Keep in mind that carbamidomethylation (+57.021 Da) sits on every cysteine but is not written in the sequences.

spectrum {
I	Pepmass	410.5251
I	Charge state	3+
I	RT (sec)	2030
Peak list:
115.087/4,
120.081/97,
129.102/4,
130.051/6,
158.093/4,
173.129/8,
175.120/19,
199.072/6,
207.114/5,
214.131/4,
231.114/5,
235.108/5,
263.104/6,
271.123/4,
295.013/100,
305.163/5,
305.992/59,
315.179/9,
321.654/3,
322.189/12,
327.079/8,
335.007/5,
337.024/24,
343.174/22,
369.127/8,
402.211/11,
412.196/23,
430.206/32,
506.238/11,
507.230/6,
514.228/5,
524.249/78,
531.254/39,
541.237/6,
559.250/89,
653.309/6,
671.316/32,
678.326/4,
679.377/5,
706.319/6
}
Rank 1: RGESEFDSFR (confidence 99%)
Mods: none; Formula: C52H76N16O19; Precursor error: +5.0 ppm; Matched intensity: 67%; Protein match: 3'-5' RNA helicase YTHDC2 (YTHDC2, Q9H6S0); Protein's organism: Homo sapiens; Observed mass: 1228.553 Da; Residues the ladder does not order: R1-G2, D7-S8
Annotated peaks: 120.08 Imm-F; 158.09 y1-17; 175.12 y1; 207.11 internal SF-28; 214.13 b2; 235.11 internal SF; 263.10 internal FD; 271.12 b5-18(2+); 305.16 y2-17; 315.18 a3; 322.19 y2; 343.17 b3; 402.21 a4; 412.20 b4-18; 430.21 b4; 506.24 y4-18; 524.25 y4; 531.25 a5; 541.24 b5-18; 559.25 b5; 653.31 y5-18; 671.32 y5; 678.33 a6; 706.32 b6

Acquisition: The sample was sourced from Homo sapiens. Protease for the digest: trypsin. The technique used to fragment the peptides was HCD.